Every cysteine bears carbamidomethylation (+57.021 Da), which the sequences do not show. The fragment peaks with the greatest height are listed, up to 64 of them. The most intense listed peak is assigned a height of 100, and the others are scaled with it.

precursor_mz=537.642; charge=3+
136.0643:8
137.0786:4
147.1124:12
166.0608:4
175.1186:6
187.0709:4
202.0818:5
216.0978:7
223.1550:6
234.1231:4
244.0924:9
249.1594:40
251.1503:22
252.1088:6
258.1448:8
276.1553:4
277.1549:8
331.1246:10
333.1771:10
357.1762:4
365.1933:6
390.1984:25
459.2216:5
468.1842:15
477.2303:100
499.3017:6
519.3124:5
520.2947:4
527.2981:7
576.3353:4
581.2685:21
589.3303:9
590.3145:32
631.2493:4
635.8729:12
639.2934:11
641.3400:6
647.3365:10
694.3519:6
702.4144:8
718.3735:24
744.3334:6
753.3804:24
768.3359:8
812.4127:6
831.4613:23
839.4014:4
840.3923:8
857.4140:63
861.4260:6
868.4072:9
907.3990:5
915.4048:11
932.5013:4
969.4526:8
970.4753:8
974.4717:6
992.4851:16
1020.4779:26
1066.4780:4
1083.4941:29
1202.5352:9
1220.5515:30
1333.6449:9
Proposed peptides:
1) DPKPLKNEITNLTK [0.90]
Modified residues: none; Formula: C71H123N19O23; Monoisotopic mass: 1609.9039 Da; Explained intensity: 4%; Bond coverage: 5 of 13; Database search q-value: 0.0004
Peak labels:
y1: 147.1124
y5: 576.3353
y8: 932.5013
y11^2: 635.8729
y13^3: 499.3017
Probable second peptide in the scan: YILHNTDYISGGEK (3+), giving y2 276.1553, b2 277.1549, y3 333.1771, y4 390.1984, y5 477.2303, b4 527.2981, y6 590.3145, b5 641.3400, y7 753.3804, b7 857.4140, y8 868.4072, y9 969.4526, b8 1020.4779, y10 1083.4941, y11 1220.5515, y12 1333.6449

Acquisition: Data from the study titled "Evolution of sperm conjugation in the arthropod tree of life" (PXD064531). Conditions of this sample: organism: Cuerna striata; material: spermatostyles (pooled from several males); extract: SDS-PAGE gel slice, in-gel tryptic digest; fraction: gel slice 3. Proteolytic enzyme: trypsin. Instrument used: Orbitrap Fusion Lumos.